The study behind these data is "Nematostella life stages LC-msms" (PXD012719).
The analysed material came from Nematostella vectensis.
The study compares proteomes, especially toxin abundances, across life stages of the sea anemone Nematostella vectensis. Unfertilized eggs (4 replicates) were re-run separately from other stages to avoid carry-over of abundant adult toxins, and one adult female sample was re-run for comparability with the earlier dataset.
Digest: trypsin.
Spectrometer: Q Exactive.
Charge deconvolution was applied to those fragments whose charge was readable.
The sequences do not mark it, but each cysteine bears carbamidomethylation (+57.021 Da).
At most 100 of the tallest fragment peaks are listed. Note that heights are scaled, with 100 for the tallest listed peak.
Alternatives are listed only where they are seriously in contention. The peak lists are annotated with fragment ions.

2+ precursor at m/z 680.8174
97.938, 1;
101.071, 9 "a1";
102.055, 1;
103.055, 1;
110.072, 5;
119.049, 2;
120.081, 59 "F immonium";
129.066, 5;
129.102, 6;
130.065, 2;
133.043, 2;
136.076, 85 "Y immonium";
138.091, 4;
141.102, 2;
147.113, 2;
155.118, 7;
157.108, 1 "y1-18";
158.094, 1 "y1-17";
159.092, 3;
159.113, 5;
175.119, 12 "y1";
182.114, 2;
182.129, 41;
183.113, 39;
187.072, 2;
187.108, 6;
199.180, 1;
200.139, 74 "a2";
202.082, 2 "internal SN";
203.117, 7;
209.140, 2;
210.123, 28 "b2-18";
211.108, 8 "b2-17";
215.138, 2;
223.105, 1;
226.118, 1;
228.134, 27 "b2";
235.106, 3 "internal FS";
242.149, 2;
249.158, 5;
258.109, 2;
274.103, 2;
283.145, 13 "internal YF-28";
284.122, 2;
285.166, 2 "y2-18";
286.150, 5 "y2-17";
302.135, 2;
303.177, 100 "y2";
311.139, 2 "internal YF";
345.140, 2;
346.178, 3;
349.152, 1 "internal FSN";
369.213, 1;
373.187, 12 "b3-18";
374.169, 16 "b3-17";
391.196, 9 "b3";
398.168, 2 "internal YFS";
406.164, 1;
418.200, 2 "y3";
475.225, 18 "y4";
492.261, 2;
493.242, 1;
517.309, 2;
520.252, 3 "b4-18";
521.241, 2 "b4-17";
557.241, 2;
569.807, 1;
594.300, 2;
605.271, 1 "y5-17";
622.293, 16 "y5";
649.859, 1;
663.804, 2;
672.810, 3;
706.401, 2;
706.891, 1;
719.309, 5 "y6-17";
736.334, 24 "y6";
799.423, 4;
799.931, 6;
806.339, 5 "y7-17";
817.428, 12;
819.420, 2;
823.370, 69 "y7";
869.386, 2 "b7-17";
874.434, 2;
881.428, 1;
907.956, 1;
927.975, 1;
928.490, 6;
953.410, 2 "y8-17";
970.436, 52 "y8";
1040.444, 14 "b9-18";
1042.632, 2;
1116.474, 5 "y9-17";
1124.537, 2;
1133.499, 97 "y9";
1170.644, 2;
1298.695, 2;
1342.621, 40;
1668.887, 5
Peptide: QVYFSNFGDQR
How sure: 0.99
PTMs: none | Elemental formula: C61H85N17O19 | Monoisotopic mass: 1359.6208 Da | Precursor mass error: -0.4 ppm | Backbone bonds with an ion: 9 of 10 | Source protein: Peptidase S9 prolyl oligopeptidase catalytic domain-containing protein (NEMVEDRAFT_v1g163628, A7RWV1) | Protein's organism: Nematostella vectensis | Stretches of unproven order: Q1-V2